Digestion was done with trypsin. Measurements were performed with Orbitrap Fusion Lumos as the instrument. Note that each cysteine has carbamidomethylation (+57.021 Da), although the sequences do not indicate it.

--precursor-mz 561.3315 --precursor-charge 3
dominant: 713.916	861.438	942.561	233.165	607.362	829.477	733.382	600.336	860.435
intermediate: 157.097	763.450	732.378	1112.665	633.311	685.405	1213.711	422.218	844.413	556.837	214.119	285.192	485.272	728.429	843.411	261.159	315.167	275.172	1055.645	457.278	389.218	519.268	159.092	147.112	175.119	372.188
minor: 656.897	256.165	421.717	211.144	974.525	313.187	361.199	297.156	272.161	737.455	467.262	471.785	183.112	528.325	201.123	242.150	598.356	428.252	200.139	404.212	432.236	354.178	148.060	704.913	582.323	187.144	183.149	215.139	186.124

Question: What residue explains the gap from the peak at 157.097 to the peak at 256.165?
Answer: Subtraction gives 99.068, which matches the residue mass of valine (V) (99.068).

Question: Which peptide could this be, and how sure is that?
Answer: GVVGGVTGIITKPVEGAK - 99%

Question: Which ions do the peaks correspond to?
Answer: {"y1": 147.112, "b2": 157.097, "IT-CO internal": 187.144, "y2-H2O": 200.139, "y2-NH3": 201.123, "VGG internal": 214.119, "IT internal": 215.139, "b3": 256.165, "TGI internal": 272.161, "y3": 275.172, "a4": 285.192, "b4": 313.187, "GGVT internal": 315.167, "y4": 404.212, "y9²⁺": 471.785, "y5-H2O": 485.272, "y10²⁺": 528.325, "y11²⁺": 556.837, "y6-H2O": 582.323, "y12-H2O²⁺": 598.356, "y6": 600.336, "y12²⁺": 607.362, "y13²⁺": 656.897, "y14²⁺": 685.405, "y15-H2O²⁺": 704.913, "y15²⁺": 713.916, "y7": 728.429, "y16²⁺": 763.450, "y8": 829.477, "y9": 942.561, "y10": 1055.645, "y11": 1112.665, "y12": 1213.711}
Likely interfering peptide: FLQVNSAWR, charge 2, m/z 560.80; its peaks: y1 175.119, b2 261.159, y2 361.199, b3 389.218, y3 432.236, y4 519.268, y5 633.311, y6 732.378, y7 860.435